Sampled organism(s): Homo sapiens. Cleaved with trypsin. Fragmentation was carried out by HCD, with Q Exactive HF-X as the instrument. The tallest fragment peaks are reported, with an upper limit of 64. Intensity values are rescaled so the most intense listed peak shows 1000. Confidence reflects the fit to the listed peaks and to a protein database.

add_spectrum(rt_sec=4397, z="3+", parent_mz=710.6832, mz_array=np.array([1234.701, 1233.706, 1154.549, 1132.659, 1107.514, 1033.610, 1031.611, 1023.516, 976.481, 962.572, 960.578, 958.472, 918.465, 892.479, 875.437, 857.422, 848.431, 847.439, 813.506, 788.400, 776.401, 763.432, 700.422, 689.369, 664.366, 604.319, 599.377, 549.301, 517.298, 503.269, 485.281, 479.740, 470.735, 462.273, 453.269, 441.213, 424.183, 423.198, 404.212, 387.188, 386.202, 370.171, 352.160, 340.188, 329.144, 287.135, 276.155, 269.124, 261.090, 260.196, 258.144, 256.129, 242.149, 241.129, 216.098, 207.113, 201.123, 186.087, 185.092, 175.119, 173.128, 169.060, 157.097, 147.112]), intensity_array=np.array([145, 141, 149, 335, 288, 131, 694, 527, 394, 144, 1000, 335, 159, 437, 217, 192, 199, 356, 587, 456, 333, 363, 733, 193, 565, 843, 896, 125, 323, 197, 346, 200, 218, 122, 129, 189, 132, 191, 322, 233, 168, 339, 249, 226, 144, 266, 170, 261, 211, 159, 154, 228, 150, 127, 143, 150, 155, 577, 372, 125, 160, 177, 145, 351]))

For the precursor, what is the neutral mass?
2129.028 Da, from (m/z − 1.00728) × 3.

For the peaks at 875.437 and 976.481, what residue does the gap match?
The peaks are 101.044 apart, matching threonine (T) with residue mass 101.048.

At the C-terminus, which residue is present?
K = lysine.

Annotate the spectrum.
ion	m/z
y1 +K	147.112
y2 +E	276.155
y3 +Q	404.212
y4 +L	517.298
y5 +F	664.366
y6 +V	763.432
y7 +E	892.479
y8 +M	1023.516
y9 +M	1154.549
b4	503.269
b5 +T	604.319
b7 +PS	788.400
b8 +S	875.437
b9 +T	976.481
b10 +M	1107.514
y2-H2O	258.144
y3-H2O	386.202
y3-NH3	387.188
b8-H2O	857.422
b9-H2O	958.472
b9-H2O^2+	479.740
a8	847.439

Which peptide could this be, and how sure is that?
RQAFTPSSTMMEVFLQEK (0.99)
Probable second peptide in the scan: ANTTAFLTPLEIK, charge 2, m/z 709.90; its peaks: b2 186.087, y2 260.196, b3 287.135, y5 599.377, y6 700.422, y7 813.506, y8 960.578, y9 1031.611, y10 1132.659, y11 1233.706